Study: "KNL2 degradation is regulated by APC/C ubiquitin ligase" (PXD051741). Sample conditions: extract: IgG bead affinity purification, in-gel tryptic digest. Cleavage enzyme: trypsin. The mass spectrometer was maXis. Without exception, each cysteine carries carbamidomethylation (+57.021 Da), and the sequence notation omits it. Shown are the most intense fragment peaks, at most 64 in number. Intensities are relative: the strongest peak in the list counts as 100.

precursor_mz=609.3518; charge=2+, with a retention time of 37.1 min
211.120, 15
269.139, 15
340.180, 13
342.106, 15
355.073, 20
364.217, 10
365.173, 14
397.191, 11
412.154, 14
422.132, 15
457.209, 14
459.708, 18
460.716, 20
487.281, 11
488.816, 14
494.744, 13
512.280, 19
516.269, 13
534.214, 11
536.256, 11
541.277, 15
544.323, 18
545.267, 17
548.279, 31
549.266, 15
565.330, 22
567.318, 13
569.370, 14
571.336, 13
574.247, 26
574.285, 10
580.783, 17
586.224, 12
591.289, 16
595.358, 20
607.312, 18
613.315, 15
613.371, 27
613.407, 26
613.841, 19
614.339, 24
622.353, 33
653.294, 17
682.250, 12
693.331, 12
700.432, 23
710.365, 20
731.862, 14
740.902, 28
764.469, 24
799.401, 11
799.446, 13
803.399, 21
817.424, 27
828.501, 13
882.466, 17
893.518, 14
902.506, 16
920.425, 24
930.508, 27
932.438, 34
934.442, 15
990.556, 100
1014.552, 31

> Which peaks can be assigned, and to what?
y6: 764.469
y7: 893.518
y8: 990.556
b5: 567.318
b7: 817.424
b8: 930.508
y8-NH3^2: 487.281
y9-NH3^2: 565.330
b2-NH3: 211.120
b7-H2O: 799.401
a8: 902.506

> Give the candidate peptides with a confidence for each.
ARPELYSILR
Confidence: very strong, 99%